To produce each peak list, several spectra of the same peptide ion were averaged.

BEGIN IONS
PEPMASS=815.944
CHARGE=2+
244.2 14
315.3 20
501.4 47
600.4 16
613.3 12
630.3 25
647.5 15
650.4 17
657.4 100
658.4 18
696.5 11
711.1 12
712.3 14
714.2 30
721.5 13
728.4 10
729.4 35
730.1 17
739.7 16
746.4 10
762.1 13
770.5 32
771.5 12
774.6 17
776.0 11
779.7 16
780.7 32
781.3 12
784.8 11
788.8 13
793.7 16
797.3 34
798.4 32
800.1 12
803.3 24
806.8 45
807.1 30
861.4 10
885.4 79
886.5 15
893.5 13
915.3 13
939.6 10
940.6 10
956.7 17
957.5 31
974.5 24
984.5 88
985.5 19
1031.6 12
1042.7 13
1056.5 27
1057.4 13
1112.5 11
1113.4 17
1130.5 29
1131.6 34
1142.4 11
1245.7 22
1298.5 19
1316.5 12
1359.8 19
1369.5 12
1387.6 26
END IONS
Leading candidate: TAVNNFVDIGVSVAPK
ID confidence: almost certain, 99%
PTMs: none | Protein: Helicase sen1 (sen1, Q92355) | Residues: 993-1008 | Residues whose order the peaks leave open: T1-A2, S12-V13, P15-K16
Fragment matches:
- y2 or a3, 244.2
- y3, 315.3
- y5, 501.4
- y6, 600.4
- b6-NH3, 630.3
- b6, 647.5
- y7, 657.4
- y7 isotope, 658.4
- b7-H2O, 728.4
- b7-NH3, 729.4
- y14++, 730.1
- b7, 746.4
- y8, 770.5
- y8 isotope, 771.5
- p-H2O++, 806.8
- b8, 861.4
- y9, 885.4
- y9 isotope, 886.5
- b9-NH3, 957.5
- b9, 974.5
- y10, 984.5
- y10 isotope, 985.5
- b10, 1031.6
- b11-H2O, 1112.5
- b11, 1130.5
- y11, 1131.6
- y12, 1245.7
- b13, 1316.5
- y13, 1359.8
- b14, 1387.6

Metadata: Organism(s): Schizosaccharomyces pombe. Fragmentation was done with CID. Fragment masses are of low resolution, good to about 0.5 m/z.